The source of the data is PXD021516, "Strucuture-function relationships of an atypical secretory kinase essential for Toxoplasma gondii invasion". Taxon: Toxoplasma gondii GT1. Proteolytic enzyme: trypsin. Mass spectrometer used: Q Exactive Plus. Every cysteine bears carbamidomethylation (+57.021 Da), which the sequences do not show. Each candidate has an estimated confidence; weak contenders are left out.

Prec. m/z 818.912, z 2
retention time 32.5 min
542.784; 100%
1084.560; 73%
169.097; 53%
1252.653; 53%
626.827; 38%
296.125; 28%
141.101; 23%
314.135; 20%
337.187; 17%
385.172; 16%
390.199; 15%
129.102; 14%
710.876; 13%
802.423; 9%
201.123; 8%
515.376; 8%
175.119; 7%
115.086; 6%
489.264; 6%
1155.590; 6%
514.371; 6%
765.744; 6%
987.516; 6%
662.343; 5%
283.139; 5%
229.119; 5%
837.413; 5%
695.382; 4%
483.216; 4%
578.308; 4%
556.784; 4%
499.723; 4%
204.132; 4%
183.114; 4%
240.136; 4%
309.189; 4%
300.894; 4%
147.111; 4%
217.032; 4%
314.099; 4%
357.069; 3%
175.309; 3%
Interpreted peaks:
129.10 → y_1-H2O
141.10 → PA-CO internal
147.11 → y_1
169.10 → PA internal
204.13 → y_2
240.14 → APA internal
283.14 → PGQ internal
296.13 → b_3-H2O
314.14 → b_3
337.19 → PAPA internal
385.17 → b_4
390.20 → y_4
483.22 → PGQAE internal
489.26 → y_5
542.78 → y_11++
578.31 → y_12++
626.83 → y_13++
662.34 → y_14++
710.88 → y_15++
802.42 → y_8
987.52 → y_10
1084.56 → y_11
1155.59 → y_12
1252.65 → y_13
Proposed peptide: DTPAPAPGQAELVGEGK
Estimated confidence: secure, 99%
Modifications: none
Bonds covered: 11 of 16
Protein: N-acetyltransferase B complex (NatB) non catalytic subunit (TGGT1_203750, S7UV91)
Residues: 525-541
Protein's organism: Toxoplasma gondii
Precursor neutral mass: 1635.809 Da